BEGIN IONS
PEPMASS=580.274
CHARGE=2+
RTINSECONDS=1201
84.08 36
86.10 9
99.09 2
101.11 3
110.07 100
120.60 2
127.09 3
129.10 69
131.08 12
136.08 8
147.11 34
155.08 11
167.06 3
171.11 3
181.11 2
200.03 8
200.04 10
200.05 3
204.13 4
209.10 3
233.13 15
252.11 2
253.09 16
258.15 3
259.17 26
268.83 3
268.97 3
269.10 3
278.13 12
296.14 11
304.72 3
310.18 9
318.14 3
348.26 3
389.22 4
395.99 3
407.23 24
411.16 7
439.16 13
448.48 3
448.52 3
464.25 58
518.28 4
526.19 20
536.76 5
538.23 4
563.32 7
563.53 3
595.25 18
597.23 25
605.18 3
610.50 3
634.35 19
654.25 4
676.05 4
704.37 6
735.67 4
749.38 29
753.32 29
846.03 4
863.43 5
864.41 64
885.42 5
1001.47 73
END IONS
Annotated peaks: 147.11 is y1+; 310.18 is y2+; 407.23 is y3+; 464.25 is y4+; 563.32 is y5+; 634.35 is y6+; 749.38 is y7+; 864.41 is y8+; 1001.47 is y9+; 536.76 is y10++; 296.14 is b3+; 411.16 is b4+; 526.19 is b5+; 597.23 is b6+; 753.32 is b8+; 129.10 is y1-H2O+; 389.22 is y3-H2O+; 278.13 is b3-H2O+; 131.08 is a2+; 127.09 is internal GP-CO; 155.08 is internal GP; 171.11 is internal AV; 181.11 is internal AH-CO; 209.10 is internal AH; 253.09 is internal HN[Deamidated]; 318.14 is internal GPY; 439.16 is internal AHN[Deamidated]D; 84.08 is imm(K-NH3); 101.11 is imm(K); 110.07 is imm(H); 136.08 is imm(Y)
Candidates:
#1 SAHN[Deamidated]DAVGPYK [0.99]
Mods: deamidation on N4
Calculated monoisotopic mass: 1158.5306 Da
Protein: Glutamate dehydrogenase (gluD, A0A0B7GUB4)
Residues: 61-71

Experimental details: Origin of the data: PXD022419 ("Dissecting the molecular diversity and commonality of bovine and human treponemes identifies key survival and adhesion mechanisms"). Cleavage enzyme: trypsin. For these measurements the instrument was Q Exactive.